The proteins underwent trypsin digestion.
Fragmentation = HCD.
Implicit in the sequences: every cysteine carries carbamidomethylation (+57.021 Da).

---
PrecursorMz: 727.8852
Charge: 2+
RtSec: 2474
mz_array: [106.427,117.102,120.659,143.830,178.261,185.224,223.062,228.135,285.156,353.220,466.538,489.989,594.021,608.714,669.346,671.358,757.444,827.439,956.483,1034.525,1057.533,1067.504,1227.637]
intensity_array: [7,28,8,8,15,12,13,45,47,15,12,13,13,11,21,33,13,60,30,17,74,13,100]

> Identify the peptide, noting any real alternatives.
VQGLTEGVSYVFR (almost certain)

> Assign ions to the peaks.
1227.637 y11 | 1057.533 y9 | 827.439 y7 | 285.156 b3 | 228.135 b2 | 671.358 y5 | 956.483 y8 | 669.346 y12-H2O 2+ | 1034.525 b10

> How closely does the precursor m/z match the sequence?
Calculation gives m/z 727.8855, hence an error of -0.5 ppm.

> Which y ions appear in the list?
y5, y7, y8, y9 and y11.